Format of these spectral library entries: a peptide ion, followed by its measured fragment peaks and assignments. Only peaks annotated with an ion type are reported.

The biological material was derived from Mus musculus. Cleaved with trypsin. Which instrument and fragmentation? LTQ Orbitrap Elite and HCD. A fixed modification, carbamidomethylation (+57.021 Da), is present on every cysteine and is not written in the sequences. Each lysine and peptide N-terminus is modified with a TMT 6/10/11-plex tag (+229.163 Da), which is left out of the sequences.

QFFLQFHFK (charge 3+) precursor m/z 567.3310
101.071	21	imm(Q)
110.071	94	imm(H)
120.081	100	imm(F)
230.171	43	cleaved tag
233.165	2	int FL-CO
242.151	3	int LQ
248.140	3	int QF-CO
257.141	14	int FH-CO
261.161	1	int FL
267.150	4	int FF-CO
276.134	2	int QF
285.135	13	int FH
295.145	4	int FF
330.235	10	a1
330.706	13	y3 2+
358.230	51	b1
376.277	43	y1
389.218	1	int FLQ
413.195	2	int QFH
432.203	1	int FHF
459.759	1	y5-NH3 2+
477.304	12	a2
505.298	73	b2
523.346	79	y2
624.373	18	a3
652.367	68	b3
660.405	22	y3
737.458	7	a4
765.452	30	b4
807.473	8	y4
865.517	6	a5
893.510	17	b5
918.510	2	y5-NH3
935.529	2	y5
1012.585	2	a6
1040.582	2	b6
Confidence: 0.99

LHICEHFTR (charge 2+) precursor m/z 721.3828
110.071	69	imm(H)
112.087	6	imm(R-NH3)
133.043	4	imm(C(cam))
158.093	5	y1-NH3
175.119	27	y1
223.156	11	int HI-CO
230.171	100	cleaved tag
239.114	2	int EH-CO
249.098	3	int EH-H2O
249.123	3	int FT
251.151	10	int HI
257.140	6	int HF-CO
259.140	4	y2-NH3
267.109	5	int EH
276.167	6	y2
285.135	11	int HF
315.260	24	a1
343.255	25	b1
377.216	3	b4 2+
406.209	3	y3-NH3
411.182	3	int HIC
414.177	2	int EHF
423.235	7	y3
427.139	13	int CEH
441.740	4	b5 2+
452.319	8	a2
480.314	28	b2
510.269	5	b6 2+
540.225	9	int HICE
543.269	7	y4-NH3
560.295	18	y4
565.405	3	a3
574.209	4	int CEHF
593.400	10	b3
689.338	4	y5
725.439	3	a4
753.433	6	b4
832.341	4	y6-NH3
849.369	13	y6
854.477	6	a5
882.473	13	b5
945.421	3	y7-NH3
962.452	11	y7
1099.511	14	y8
Confidence: 0.99

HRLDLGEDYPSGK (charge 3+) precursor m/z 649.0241
102.055	4	imm(E)
110.071	24	imm(H)
112.087	5	imm(R-NH3)
136.076	47	imm(Y)
157.098	8	int PS-CO
185.092	4	int PS
187.071	4	int GE
230.171	55	cleaved tag
253.656	4	b2-NH3 2+
262.168	7	b2 2+
302.099	3	int GED
309.196	10	y4 2+
339.235	4	a1
367.228	3	b1
367.711	20	b4-NH3 2+
376.226	47	b4 2+
376.275	8	y1
433.298	28	y2
452.766	4	b6-NH3 2+
502.320	3	y3-H2O
506.305	10	b2-NH3
520.330	67	y3
525.800	16	b7 2+
574.306	3	b8-H2O 2+
574.804	4	b8-NH3 2+
583.313	100	b8 2+
599.371	5	y4-H2O
617.383	78	y4
664.846	3	b9 2+
734.417	19	b4-NH3
747.875	3	b11-H2O 2+
751.441	12	b4
780.447	18	y5
847.501	4	b5-NH3
904.525	4	b6-NH3
921.552	4	b6
1007.486	7	y7-NH3
1022.591	4	a7
1050.602	5	b7
1081.539	3	y8
1147.613	3	b8-H2O
1148.596	14	b8-NH3
1165.618	44	b8
1194.616	3	y9
1328.683	4	b9
Confidence: 0.99

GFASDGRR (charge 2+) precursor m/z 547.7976
112.087	17	imm(R-NH3)
120.081	7	imm(F)
157.108	7	y1-H2O
158.093	15	y1-NH3
175.119	100	y1
230.170	48	cleaved tag
259.198	6	a1
287.191	11	b1
331.221	3	y2
371.215	15	y3-NH3
388.241	12	y3
406.267	8	a2
416.188	3	int SDGR
434.260	10	b2
460.743	12	b7 2+
477.300	5	a3
505.295	8	b3
538.792	16	parent-H2O 2+
539.287	27	parent-NH3 2+
564.330	3	a4
592.329	7	b4
689.340	3	b5-H2O
707.356	28	b5
Confidence: 0.99

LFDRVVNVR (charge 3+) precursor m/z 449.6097
112.087	36	imm(R-NH3)
120.081	61	imm(F)
157.109	4	y1-H2O
158.093	22	y1-NH3
171.150	7	int VV-CO
175.119	100	y1
186.124	20	int VN-CO
199.145	5	int VV
214.119	20	int VN
230.171	55	cleaved tag
235.109	3	int FD-CO
257.162	16	y2-NH3
263.104	6	int FD
274.188	16	y2
313.188	7	int VVN
315.260	21	a1
343.255	50	b1
363.226	8	y6-NH3 2+
371.205	20	y3-NH3
371.739	38	y6 2+
381.230	37	b4 2+
388.231	42	y3
430.765	10	b5 2+
462.328	6	a2
469.289	7	y4-H2O
470.273	6	y4-NH3
480.301	11	b6 2+
487.301	68	y4
490.325	28	b2
502.785	17	y8 2+
537.320	25	b7 2+
586.370	42	y5
605.351	45	b3
725.443	13	y6-NH3
744.427	23	b4-NH3
840.471	20	y7-NH3
843.494	7	b5-NH3
987.545	26	y8-NH3
Confidence: 0.99